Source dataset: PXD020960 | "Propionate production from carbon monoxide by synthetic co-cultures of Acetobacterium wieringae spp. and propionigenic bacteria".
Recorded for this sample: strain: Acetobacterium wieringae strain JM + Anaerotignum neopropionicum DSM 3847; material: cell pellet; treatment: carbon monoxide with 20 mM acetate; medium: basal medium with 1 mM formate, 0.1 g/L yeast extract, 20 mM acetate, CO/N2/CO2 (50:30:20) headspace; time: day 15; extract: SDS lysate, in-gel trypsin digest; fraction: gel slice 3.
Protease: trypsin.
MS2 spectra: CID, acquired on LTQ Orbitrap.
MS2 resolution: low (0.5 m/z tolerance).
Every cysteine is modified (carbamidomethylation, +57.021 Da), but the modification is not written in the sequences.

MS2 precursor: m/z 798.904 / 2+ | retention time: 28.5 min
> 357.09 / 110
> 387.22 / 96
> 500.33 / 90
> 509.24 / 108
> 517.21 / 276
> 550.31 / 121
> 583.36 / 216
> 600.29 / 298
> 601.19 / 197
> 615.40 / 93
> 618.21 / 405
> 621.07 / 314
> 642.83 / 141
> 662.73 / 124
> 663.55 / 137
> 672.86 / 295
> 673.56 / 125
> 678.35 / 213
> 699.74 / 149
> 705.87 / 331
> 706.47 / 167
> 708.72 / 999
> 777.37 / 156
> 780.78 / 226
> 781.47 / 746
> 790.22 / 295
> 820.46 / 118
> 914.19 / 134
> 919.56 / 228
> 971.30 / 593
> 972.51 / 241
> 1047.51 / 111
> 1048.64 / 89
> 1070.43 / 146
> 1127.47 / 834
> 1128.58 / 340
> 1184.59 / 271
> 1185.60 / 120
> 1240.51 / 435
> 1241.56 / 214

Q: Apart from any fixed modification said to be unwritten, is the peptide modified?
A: None.

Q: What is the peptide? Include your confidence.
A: SVGIIGVGHVGAHCAY
Match probability: 99%
Alternative assignments: n/a

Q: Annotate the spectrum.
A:
* 550.31 = y4
* 621.07 = y5
* 678.35 = y6
* 777.37 = y7
* 914.19 = y8
* 971.30 = y9
* 1070.43 = y10
* 1127.47 = y11
* 1240.51 = y12
* 705.87 = y14²⁺
* 357.09 = b4
* 820.46 = b9
* 919.56 = b10
* 1047.51 = b12
* 1184.59 = b13
* 672.86 = b14²⁺
* 708.72 = b15²⁺
* 509.24 = b6-H2O
* 1048.64 = b12+i
* 1128.58 = y11+i
* 1185.60 = b13+i
* 1241.56 = y12+i

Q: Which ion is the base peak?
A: m/z 708.72 corresponds to b15²⁺, i.e. the first 15 residues (SVGIIGVGHVGAHCA), charge 2+.

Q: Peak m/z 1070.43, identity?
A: m/z 1070.43 is y10: the last 10 residues (VGHVGAHCAY), charge 1+.

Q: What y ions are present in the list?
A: y4, y5, y6, y7, y8, y9, y10, y11, y12 and y14.

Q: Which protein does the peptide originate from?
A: L-lactate dehydrogenase (ldhB, A0A136WI16, Anaerotignum neopropionicum), residues 5 to 20.